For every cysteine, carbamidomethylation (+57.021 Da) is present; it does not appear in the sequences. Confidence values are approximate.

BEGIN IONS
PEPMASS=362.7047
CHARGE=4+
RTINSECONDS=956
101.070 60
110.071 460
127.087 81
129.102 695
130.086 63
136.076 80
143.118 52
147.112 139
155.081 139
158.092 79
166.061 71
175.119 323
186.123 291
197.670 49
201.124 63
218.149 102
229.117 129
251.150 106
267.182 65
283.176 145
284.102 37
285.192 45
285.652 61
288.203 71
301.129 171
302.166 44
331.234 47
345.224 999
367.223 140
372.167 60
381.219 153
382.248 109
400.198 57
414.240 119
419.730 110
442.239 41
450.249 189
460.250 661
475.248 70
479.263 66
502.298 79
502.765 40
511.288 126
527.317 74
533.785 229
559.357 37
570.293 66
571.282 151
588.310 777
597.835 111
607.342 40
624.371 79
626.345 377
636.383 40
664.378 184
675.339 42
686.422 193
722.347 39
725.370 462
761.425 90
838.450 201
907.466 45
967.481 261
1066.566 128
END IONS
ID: VPGKVEIHQN[+0.9840]GIR (0.99)
Chemical formula: C63H106N20O19 | Precursor mass error: -3.2 ppm | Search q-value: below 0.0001 | Protein's organism: Sordaria macrospora | Measured neutral mass: 1446.790 Da
Peak labels: y3 345.224; y5 588.310; y4 460.250; y6 725.370; imm. H 110.071; y11^2 626.345; y1 175.119; GK internal 186.123; y9^2 533.785; y7 838.450; y12^3 450.249; y5-NH3 571.282; PGK internal 283.176; PG internal 155.081; VE internal 229.117; y9 1066.566; PGKVE internal 511.288; y10^2 597.835; y7^2 419.730; b4 382.248; IH internal 251.150; PG-CO internal 127.087; y1-NH3 158.092; PGKVEI internal 624.371; y2 288.203; y8-H2O^2 475.248; VEIH internal 479.263; VE-CO internal 201.124; imm. Q 101.070; GKV internal 285.192; y4-H2O 442.239

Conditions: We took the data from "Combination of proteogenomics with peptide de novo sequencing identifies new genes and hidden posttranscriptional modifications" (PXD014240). Sample origin: Sordaria macrospora. The sample: strain: R19027 (wild type); genotype: wild type; genome: PRJNA391581; material: mycelium; time: 7 days; medium: BMM liquid medium; method: trypsin digestion, pH 8. Digestion protease: trypsin.